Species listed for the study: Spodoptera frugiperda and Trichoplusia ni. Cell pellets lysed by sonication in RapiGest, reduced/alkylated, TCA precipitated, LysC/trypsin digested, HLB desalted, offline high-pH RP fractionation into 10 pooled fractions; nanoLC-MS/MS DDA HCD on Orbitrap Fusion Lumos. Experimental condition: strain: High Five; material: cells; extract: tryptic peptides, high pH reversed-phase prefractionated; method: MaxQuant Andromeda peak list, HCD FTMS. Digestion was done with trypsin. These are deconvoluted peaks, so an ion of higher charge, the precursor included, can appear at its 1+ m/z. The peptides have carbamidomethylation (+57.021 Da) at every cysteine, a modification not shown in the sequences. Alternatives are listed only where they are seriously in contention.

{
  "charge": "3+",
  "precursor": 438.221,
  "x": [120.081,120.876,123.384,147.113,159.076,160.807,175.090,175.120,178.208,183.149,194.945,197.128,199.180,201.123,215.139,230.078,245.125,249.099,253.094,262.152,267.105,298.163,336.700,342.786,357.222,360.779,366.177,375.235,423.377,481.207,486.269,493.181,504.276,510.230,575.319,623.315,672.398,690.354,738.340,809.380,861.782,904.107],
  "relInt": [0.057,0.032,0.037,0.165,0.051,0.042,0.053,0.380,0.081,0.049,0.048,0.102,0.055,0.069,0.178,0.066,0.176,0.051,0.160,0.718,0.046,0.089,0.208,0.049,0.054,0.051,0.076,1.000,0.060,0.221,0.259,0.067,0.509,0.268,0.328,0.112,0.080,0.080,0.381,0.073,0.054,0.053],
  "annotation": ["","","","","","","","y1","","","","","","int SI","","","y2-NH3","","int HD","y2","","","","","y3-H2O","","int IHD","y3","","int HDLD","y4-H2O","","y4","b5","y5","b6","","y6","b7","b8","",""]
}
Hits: {"GSIHDLDAEISR": 0.99}
Modifications: none
Elemental formula: C54H89N17O21
Calculated mass: 1311.6419 Da
Share of listed intensity explained: 73%
Bond coverage: 7 of 11
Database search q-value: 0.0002
Protein: Uncharacterized protein LOC113492469 (LOC113492469, A0A7E5VBQ7)
Location: 99-110
Precursor neutral mass: 1311.641 Da
Residues the ladder does not order: G1-D5